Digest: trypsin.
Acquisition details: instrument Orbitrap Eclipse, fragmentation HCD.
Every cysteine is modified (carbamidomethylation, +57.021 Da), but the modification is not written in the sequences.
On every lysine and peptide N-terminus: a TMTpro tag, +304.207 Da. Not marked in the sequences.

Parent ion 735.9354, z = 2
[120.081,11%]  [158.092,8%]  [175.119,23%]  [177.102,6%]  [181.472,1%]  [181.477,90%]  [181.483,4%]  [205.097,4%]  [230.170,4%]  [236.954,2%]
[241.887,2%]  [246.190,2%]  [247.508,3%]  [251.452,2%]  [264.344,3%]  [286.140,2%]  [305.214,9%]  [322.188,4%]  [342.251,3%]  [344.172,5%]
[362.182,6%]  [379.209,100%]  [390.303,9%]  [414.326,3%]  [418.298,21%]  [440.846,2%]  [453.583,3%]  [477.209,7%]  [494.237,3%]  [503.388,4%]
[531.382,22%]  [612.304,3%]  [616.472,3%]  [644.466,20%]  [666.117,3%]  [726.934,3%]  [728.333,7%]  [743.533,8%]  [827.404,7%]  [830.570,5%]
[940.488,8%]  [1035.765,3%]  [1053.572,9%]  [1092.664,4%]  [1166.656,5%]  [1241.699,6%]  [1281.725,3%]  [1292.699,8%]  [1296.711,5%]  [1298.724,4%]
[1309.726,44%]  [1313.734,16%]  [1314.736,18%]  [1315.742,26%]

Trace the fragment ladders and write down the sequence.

At charge 2+, a precursor m/z of 735.9354 gives a neutral mass of 1469.856 Da.

y ladder as read from the C-terminus, with water plus a proton (19.018) as the base:
y1 175.119: +156.101 = R
y2 322.188: +147.069 = F
y3 379.209: +57.021 = G
y4 494.237: +115.028 = D
y6 728.333: +234.096 = possibly A + Y, or F + S, or H + P (order not shown)
y7 827.404: +99.071 = V
y8 940.488: +113.084 = L/I
y9 1053.572: +113.084 = L/I
Step from the last y ion to MH+: 417.29 = L/I with the terminal +304.21

b series, N-terminal end first, starting from the mass of a proton (1.007):
b1 418.298: +417.291 = L/I with the terminal +304.21
b2 531.382: +113.084 = L/I
b3 644.466: +113.084 = L/I
b4 743.533: +99.067 = V
b5 830.570: +87.037 = S
b7 1092.664: +262.094 = possibly D + F, or M + M (order not shown)
Last b ion to whole peptide (MH+, less water): 360.19 = a stretch of undetermined residues

Across the two ladders, b 830.570 to the complement of y 494.237: 147.06 = F

The peptide comes out as LLLVSFDGFR, calculated mass 1469.857 Da. The ladders do not distinguish L from I.

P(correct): 0.99
Peaks accounted for: 120.081 [imm(F)], 158.092 [y1-NH3], 175.119 [y1], 177.102 [int(GF-CO)], 205.097 [int(GF)], 305.214 [whole tag], 322.188 [y2], 362.182 [y3-NH3], 379.209 [y3], 390.303 [a1], 418.298 [b1], 477.209 [y4-NH3], 494.237 [y4], 503.388 [a2], 531.382 [b2], 616.472 [a3], 644.466 [b3], 726.934 [parent-H2O^2], 728.333 [y6], 743.533 [b4], 827.404 [y7], 830.570 [b5], 940.488 [y8], 1053.572 [y9], 1092.664 [b7]